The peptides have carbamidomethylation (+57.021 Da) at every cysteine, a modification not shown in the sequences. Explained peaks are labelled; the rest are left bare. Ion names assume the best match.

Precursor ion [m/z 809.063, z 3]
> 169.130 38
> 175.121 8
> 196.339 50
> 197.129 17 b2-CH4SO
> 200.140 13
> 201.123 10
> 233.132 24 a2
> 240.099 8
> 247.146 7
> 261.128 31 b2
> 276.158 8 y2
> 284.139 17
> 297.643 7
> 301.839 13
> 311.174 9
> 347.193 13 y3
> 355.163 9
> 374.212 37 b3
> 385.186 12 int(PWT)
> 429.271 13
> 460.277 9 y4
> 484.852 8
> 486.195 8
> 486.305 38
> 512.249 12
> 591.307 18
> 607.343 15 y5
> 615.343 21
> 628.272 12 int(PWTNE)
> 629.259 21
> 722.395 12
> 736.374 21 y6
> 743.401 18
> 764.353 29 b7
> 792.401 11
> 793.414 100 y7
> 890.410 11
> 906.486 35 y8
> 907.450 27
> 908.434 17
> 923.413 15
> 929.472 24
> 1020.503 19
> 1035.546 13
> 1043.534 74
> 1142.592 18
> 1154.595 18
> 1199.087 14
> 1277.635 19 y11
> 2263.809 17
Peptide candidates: {"M[Oxidation]LIADGFPWTNEQLGEFLAEK": "99%"}
Modified residues: oxidation on M1
Cleavages seen: 11 of 20
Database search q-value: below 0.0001
Organism: Sordaria macrospora

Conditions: Species: Sordaria macrospora. The proteins had been digested by trypsin.